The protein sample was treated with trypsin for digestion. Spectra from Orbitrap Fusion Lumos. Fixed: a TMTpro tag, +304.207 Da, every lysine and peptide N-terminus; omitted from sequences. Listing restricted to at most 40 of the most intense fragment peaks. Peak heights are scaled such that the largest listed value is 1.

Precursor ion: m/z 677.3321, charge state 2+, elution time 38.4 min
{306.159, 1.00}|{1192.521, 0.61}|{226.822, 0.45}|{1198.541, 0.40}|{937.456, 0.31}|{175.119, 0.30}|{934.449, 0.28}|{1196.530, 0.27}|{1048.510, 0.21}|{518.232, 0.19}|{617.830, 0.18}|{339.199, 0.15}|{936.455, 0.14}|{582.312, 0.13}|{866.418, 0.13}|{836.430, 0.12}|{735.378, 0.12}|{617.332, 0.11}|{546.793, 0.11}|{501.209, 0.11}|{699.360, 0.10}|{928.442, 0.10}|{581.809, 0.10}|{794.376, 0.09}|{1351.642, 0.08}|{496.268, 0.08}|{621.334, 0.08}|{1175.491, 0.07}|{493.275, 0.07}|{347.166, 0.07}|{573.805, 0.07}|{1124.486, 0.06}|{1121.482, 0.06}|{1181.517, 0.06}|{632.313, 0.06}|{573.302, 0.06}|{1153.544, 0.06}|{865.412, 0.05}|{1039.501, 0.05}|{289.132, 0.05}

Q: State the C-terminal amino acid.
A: R, that is, arginine.

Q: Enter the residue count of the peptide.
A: A total of 9 residues.

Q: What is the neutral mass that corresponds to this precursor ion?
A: Result 1352.650 Da; calc: (m/z − 1.00728) × 2.

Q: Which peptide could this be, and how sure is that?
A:
  GMQNTPDMR | 0.99

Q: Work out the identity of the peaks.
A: y1+ 175.119, y2+ 306.159, y4+ 518.232, b2+ 493.275, b3+ 621.334, b4+ 735.378, b5+ 836.430, b7+ 1048.510, y2-NH3+ 289.132, y4-NH3+ 501.209
Likely also present: RTDAQNTAAYIGNGDR (3+, m/z 676.35): y3+ 347.166, y7+ 794.376, y8+ 865.412, y9+ 936.455